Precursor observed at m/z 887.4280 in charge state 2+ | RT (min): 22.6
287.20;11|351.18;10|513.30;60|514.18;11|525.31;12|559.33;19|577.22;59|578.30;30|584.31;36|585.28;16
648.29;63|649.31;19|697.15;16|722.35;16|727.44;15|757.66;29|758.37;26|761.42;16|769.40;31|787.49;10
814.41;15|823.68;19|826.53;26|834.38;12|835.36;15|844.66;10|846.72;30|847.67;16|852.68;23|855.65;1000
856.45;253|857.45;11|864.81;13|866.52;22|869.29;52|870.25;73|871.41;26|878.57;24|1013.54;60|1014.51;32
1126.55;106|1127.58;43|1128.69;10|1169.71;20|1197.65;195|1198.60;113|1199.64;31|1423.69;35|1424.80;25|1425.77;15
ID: SQRVSYYEIAPEGM[Oxidation]K 0.90
Mods: oxidation on M14; Theoretical neutral mass: 1772.8403 Da; Error: +0.6 ppm; Bonds covered: 4 of 14; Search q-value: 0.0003; Protein: Uncharacterized protein YdfG (ydfG, P96684); Location: 2-16
Identified fragments:
y3+ 351.18
y5+ 577.22
y5+ 13C 578.30
y6+ 648.29
y6+ 13C 649.31
b7-H2O+ 866.52
p-H2O++ 878.57
b8+ 1013.54
b8+ 13C 1014.51
b9+ 1126.55
b9+ 13C 1127.58
b10+ 1197.65
b10+ 13C 1198.60
b12+ 1423.69
b12+ 13C 1424.80

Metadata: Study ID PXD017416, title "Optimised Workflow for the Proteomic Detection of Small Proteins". Origin (species): Bacillus subtilis subsp. subtilis str. 168. The protease used was trypsin. Frag. method: CID. Expect fragment mass errors of up to 0.5 m/z.